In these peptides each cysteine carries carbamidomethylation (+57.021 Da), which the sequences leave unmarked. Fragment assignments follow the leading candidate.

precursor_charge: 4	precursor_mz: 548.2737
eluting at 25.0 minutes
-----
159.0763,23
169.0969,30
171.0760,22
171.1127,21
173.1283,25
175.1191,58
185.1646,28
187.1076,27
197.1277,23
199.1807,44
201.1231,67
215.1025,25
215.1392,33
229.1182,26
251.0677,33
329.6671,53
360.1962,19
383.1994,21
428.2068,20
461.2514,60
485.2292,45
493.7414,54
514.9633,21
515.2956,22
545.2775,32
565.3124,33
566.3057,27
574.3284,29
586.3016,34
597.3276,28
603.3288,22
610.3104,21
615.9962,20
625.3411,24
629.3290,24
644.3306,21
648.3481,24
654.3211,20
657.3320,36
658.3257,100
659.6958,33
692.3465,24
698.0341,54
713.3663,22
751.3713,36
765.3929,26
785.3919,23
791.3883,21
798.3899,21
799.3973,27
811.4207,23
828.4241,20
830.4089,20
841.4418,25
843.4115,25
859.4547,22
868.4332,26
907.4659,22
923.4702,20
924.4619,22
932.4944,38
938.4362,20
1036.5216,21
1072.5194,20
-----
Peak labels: 383.1994 is y6++, 428.2068 is b7++, 485.2292 is b8++, 597.3276 is b5+, 765.3929 is y6+, 923.4702 is y8+
Sequences that fit:
1) RGHVFEENQVAGTPM(ox)FQVK [0.90]
Monoisotopic mass: 2189.0688 Da | Mass error: -1.4 ppm | Share of listed intensity explained: 8% | Bonds covered: 5 of 18 | Neutral mass: 2189.066 Da | Order taken from the database: R1-F5, Q9-A11, G12-T13, P14-K19

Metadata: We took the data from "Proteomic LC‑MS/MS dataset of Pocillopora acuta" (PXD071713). The biological material was derived from Pocillopora acuta. The study asks which coral proteins change at the onset of metamorphosis, from swimming planula to the metamorphosis-committed settler (stage 4). Pools of larvae from distinct brooding Pocillopora acuta parent colonies were sampled at both stages to consider maternal carry-over effects. Experimental condition: material: whole larvae (pool of 10); time: stage 4 settler. The peptides come from proteins digested with trypsin. The mass spectrometer used was Q Exactive HF, with HCD as the fragmentation method.